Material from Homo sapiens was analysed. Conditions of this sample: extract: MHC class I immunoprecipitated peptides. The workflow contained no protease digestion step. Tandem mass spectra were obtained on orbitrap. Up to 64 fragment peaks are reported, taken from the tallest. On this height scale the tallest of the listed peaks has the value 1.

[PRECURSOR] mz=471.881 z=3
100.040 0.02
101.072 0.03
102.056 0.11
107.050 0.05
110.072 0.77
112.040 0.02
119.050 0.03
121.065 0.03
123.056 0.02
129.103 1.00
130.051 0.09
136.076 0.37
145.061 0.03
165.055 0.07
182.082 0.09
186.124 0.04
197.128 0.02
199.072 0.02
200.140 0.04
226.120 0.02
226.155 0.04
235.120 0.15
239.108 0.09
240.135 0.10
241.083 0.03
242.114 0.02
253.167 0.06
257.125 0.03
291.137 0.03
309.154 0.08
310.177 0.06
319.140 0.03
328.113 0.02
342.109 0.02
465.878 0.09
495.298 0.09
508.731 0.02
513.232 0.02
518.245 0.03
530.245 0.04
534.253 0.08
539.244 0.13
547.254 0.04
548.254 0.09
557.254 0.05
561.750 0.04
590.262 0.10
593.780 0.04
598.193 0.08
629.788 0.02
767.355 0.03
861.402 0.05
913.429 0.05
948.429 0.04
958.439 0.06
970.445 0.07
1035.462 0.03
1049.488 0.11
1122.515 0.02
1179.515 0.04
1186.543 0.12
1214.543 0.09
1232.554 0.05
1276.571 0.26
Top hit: HPGSSSGGRQGSHY
Match confidence: firm, 99%
Modified residues: none
Theoretical neutral mass: 1412.6181 Da
Explained intensity: 45%
Protein match: Filaggrin (FLG, P20930)
Species: Homo sapiens
Observed mass: 1412.621 Da
Residues the ladder does not order: G7-S12
Fragment annotation:
100.040 0.02 [?]
101.072 0.03 [imm(Q)]
102.056 0.11 [?]
107.050 0.05 [?]
110.072 0.77 [imm(H)]
112.040 0.02 [?]
119.050 0.03 [?]
121.065 0.03 [?]
123.056 0.02 [?]
129.103 1.00 [?]
130.051 0.09 [?]
136.076 0.37 [imm(Y)]
145.061 0.03 [internal GS]
165.055 0.07 [?]
182.082 0.09 [y1]
186.124 0.04 [?]
197.128 0.02 [?]
199.072 0.02 [?]
200.140 0.04 [?]
226.120 0.02 [?]
226.155 0.04 [?]
235.120 0.15 [b2]
239.108 0.09 [?]
240.135 0.10 [?]
241.083 0.03 [?]
242.114 0.02 [internal PGS]
253.167 0.06 [?]
257.125 0.03 [?]
291.137 0.03 [?]
309.154 0.08 [?]
310.177 0.06 [?]
319.140 0.03 [y2]
328.113 0.02 [?]
342.109 0.02 [?]
465.878 0.09 [precursor-18^3+]
495.298 0.09 [?]
508.731 0.02 [?]
513.232 0.02 [?]
518.245 0.03 [?]
530.245 0.04 [?]
534.253 0.08 [?]
539.244 0.13 [b12-18^2+]
547.254 0.04 [?]
548.254 0.09 [b12^2+]
557.254 0.05 [?]
561.750 0.04 [y11^2+]
590.262 0.10 [y12^2+]
593.780 0.04 [?]
598.193 0.08 [?]
629.788 0.02 [y13-18^2+]
767.355 0.03 [?]
861.402 0.05 [y8]
913.429 0.05 [?]
948.429 0.04 [y9]
958.439 0.06 [?]
970.445 0.07 [?]
1035.462 0.03 [y10]
1049.488 0.11 [?]
1122.515 0.02 [?]
1179.515 0.04 [y12]
1186.543 0.12 [?]
1214.543 0.09 [b13-18]
1232.554 0.05 [b13]
1276.571 0.26 [y13]